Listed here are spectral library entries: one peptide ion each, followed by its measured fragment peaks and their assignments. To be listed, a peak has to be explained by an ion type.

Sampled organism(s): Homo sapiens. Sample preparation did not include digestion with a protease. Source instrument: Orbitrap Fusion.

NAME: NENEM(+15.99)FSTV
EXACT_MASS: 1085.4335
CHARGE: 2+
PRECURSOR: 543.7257
• 102.055 — 0.30 "Imm-E"
• 104.053 — 0.15 "Imm-M"
• 118.087 — 0.52 "y1+"
• 120.081 — 0.84 "Imm-F"
• 201.124 — 0.28 "y2-H2O+"
• 216.098 — 0.42 "a2+"
• 219.134 — 1.00 "y2+"
• 226.082 — 0.49 "b2-H2O+"
• 227.067 — 0.17 "b2-NH3+"
• 244.093 — 0.84 "b2+"
• 341.109 — 0.13 "b3-NH3+"
• 358.137 — 0.09 "b3+"
• 373.117 — 0.16 "internal NEM(+15.99)-H2O"
• 391.128 — 0.77 "internal NEM(+15.99)"
• 487.180 — 0.65 "b4+"
• 538.199 — 0.11 "internal NEM(+15.99)F"
• 617.188 — 0.28 "b5-NH3+"
• 634.214 — 0.23 "b5+"
$$$$
Estimated confidence: 99%

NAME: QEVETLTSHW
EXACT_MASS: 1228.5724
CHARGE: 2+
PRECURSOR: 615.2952
• 101.071 — 0.10 "a1+"
• 102.055 — 0.12 "Imm-E"
• 110.071 — 0.75 "Imm-H"
• 159.092 — 0.11 "Imm-W"
• 187.144 — 0.06 "internal TL-CO"
• 197.103 — 0.09 "internal SH-CO"
• 201.123 — 0.12 "internal EV-CO"
• 205.097 — 0.05 "y1+"
• 207.088 — 0.03 "internal SH-H2O"
• 213.087 — 0.22 "internal ET-H2O"
• 215.139 — 0.05 "internal TL"
• 225.098 — 0.35 "internal SH"
• 229.118 — 0.17 "internal EV"
• 231.098 — 0.05 "internal ET"
• 240.098 — 0.43 "b2-H2O+"
• 241.082 — 0.25 "b2-NH3+"
• 258.109 — 0.28 "b2+"
• 308.136 — 0.11 "internal TSH-H2O"
• 312.156 — 0.28 "internal VET-H2O"
• 324.146 — 0.15 "y2-H2O+"
• 326.147 — 0.18 "internal TSH"
• 330.166 — 0.08 "internal VET"
• 339.166 — 0.19 "b3-H2O+"
• 340.150 — 0.24 "b3-NH3+"
• 342.156 — 1.00 "y2+"
• 357.177 — 0.09 "b3+"
• 411.177 — 0.08 "y3-H2O+"
• 429.188 — 0.45 "y3+"
• 439.231 — 0.07 "internal LTSH"
• 468.208 — 0.18 "b4-H2O+"
• 469.193 — 0.04 "b4-NH3+"
• 504.247 — 0.07 "b9-H2O++"
• 512.224 — 0.06 "y4-H2O+"
• 530.236 — 0.61 "y4+"
• 569.257 — 0.14 "b5-H2O+"
• 570.239 — 0.08 "b5-NH3+"
• 606.289 — 0.31 "parent-H2O++"
• 625.309 — 0.06 "y5-H2O+"
• 643.321 — 0.40 "y5+"
• 682.341 — 0.21 "b6-H2O+"
• 726.359 — 0.10 "y6-H2O+"
• 744.369 — 0.66 "y6+"
• 783.387 — 0.12 "b7-H2O+"
• 855.400 — 0.43 "y7-H2O+"
• 870.419 — 0.18 "b8-H2O+"
• 873.412 — 0.60 "y7+"
• 954.467 — 0.06 "y8-H2O+"
• 972.480 — 0.57 "y8+"
• 1025.490 — 0.17 "b9+"
• 1101.521 — 0.08 "y9+"
$$$$
Estimated confidence: 99%

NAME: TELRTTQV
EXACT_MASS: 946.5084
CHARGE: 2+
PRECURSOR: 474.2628
• 101.070 — 0.18 "Imm-Q"
• 102.055 — 0.07 "Imm-E"
• 118.086 — 0.14 "y1+"
• 203.103 — 0.77 "a2+"
• 213.087 — 0.04 "b2-H2O+"
• 228.135 — 0.13 "y2-H2O+"
• 229.119 — 0.16 "y2-NH3+"
• 231.098 — 0.35 "b2+"
• 246.146 — 0.02 "y2+"
• 270.193 — 0.05 "internal LR"
• 330.167 — 0.03 "y3-NH3+"
• 342.687 — 0.02 "b6-H2O++"
• 371.241 — 0.02 "internal LRT"
• 399.237 — 0.03 "internal ELR"
• 472.288 — 0.11 "a4+"
• 482.273 — 0.04 "b4-H2O+"
• 483.257 — 0.02 "b4-NH3+"
• 487.263 — 0.05 "internal RTTQ"
• 500.284 — 0.16 "b4+"
• 573.337 — 0.10 "a5+"
• 583.321 — 0.12 "b5-H2O+"
• 587.315 — 0.12 "y5-NH3+"
• 601.331 — 0.15 "b5+"
• 604.343 — 0.15 "y5+"
• 674.384 — 0.32 "a6+"
• 684.369 — 0.29 "b6-H2O+"
• 699.414 — 0.04 "y6-H2O+"
• 700.400 — 0.71 "y6-NH3+"
• 702.380 — 0.29 "b6+"
• 717.427 — 1.00 "y6+"
• 812.428 — 0.04 "b7-H2O+"
• 828.459 — 0.05 "y7-H2O+"
• 829.436 — 0.26 "y7-NH3+"
• 846.469 — 0.23 "y7+"
$$$$
Estimated confidence: 99%